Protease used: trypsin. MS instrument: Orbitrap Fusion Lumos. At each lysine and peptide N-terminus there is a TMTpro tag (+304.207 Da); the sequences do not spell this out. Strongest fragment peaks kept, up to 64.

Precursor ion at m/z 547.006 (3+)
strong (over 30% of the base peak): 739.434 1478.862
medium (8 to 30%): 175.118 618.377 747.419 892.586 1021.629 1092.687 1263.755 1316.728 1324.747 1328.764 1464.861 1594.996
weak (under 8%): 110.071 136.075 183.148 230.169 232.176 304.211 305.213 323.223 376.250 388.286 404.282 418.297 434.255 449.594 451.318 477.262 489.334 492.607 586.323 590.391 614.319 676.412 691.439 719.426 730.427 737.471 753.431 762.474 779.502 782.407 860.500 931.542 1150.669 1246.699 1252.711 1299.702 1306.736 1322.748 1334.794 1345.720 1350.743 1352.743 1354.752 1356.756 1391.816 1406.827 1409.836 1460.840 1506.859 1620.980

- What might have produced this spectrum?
  ALEELATKR (firm, 99%)

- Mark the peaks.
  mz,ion
747.419,b4
892.586,y5
1021.629,y6
618.377,b3
175.118,y1
1263.755,y8
305.213,whole tag
376.250,b1
489.334,b2
691.439,y3-NH3
860.500,b5
762.474,y4-NH3
779.502,y4
1150.669,y7
931.542,b6
719.426,a4
304.211,y2++